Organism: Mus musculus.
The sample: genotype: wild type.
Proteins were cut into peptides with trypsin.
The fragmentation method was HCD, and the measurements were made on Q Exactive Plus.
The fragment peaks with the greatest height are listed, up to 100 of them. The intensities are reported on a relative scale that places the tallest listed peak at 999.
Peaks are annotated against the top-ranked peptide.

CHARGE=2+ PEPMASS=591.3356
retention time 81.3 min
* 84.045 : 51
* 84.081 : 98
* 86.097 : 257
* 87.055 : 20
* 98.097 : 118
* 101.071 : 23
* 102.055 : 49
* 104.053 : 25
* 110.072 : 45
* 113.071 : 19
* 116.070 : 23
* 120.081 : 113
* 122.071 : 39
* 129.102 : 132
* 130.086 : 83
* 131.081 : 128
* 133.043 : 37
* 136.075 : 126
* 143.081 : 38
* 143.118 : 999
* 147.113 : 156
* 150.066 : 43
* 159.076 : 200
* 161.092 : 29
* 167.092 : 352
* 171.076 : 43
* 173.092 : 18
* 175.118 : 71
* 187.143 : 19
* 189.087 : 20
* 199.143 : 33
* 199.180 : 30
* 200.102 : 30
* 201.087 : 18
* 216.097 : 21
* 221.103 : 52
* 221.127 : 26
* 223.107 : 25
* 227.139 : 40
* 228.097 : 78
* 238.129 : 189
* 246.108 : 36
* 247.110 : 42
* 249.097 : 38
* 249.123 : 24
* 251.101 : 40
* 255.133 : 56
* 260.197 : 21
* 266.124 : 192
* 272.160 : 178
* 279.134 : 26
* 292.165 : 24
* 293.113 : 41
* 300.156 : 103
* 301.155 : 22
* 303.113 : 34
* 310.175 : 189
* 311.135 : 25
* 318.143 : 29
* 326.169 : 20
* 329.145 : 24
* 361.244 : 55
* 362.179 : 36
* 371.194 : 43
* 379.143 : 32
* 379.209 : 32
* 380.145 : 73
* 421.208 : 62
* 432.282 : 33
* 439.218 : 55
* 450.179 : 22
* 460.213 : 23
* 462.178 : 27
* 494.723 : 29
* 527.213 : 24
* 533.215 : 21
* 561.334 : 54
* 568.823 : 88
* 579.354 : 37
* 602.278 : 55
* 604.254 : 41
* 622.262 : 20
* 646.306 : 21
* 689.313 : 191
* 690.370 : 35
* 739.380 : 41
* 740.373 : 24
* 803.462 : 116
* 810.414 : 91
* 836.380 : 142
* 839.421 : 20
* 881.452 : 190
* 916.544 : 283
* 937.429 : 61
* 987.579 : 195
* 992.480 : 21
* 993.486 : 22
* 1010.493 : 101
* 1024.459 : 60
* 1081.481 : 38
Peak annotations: [(175.12, "y_1+"), (561.33, "y_5+"), (690.37, "y_6+"), (803.46, "y_7+"), (916.54, "y_8+"), (987.58, "y_9+"), (266.12, "b_2+"), (379.21, "b_3+"), (167.09, "a_1+"), (238.13, "a_2+"), (84.05, "E-H2O immonium"), (86.10, "L/I immonium"), (102.06, "E immonium"), (110.07, "H immonium")]
Suggested sequence: H[Carbamidomethyl]ALLETALTR, 55%; [Carbamidomethyl]-HALLETALTR, 35%
From protein: Sideroflexin-5 (Sfxn5, Q925N0) | Organism: Mus musculus | Observed mass: 1180.657 Da